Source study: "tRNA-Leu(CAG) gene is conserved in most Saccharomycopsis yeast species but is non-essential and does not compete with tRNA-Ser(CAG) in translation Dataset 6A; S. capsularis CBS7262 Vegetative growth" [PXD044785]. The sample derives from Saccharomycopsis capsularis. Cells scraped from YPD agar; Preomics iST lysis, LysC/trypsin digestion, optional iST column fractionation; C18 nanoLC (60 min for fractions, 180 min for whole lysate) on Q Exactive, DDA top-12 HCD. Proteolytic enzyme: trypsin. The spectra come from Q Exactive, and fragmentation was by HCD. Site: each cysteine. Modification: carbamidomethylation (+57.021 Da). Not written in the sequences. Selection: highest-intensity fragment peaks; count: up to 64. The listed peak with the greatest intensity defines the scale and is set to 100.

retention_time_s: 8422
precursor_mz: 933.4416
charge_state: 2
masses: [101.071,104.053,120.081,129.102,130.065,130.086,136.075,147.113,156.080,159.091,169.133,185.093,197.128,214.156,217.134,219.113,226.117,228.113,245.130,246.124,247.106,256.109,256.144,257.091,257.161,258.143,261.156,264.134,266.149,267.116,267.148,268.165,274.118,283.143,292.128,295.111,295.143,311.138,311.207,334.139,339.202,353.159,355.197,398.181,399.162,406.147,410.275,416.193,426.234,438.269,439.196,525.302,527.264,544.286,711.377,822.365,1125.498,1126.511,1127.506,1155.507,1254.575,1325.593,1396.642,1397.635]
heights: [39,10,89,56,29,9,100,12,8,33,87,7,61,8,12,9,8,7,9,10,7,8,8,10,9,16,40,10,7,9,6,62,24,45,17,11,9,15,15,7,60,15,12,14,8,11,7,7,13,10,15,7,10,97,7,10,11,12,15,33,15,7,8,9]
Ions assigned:
mz,ion
147.113,y1
261.156,y2
544.286,y4
822.365,y6
1155.507,y9
1254.575,y10
1325.593,y11
1396.642,y12
274.118,b2
711.377,b7
129.102,y1-H2O
130.086,y1-NH3
527.264,y4-NH3
256.109,b2-H2O
353.159,b3-H2O
246.124,a2
268.165,internal PVA
334.139,internal GFE
339.202,internal PVAA
355.197,internal SPVA
398.181,internal PWN
399.162,internal DPW
438.269,internal PVAAV
120.081,Imm-F
136.075,Imm-Y
159.091,Imm-W
1397.635,y12+i
Best match: WSPVAAVGFEYDPWNK (confident)
Modified residues: none
Calculated mass: 1864.8784 Da
Precursor mass error: -5.2 ppm
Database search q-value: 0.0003
From protein: DNA-directed RNA polymerase II subunit RPB3 (DASC09_023350, A0AAV5QKH3)
Residues: 172-187
Measured neutral mass: 1864.869 Da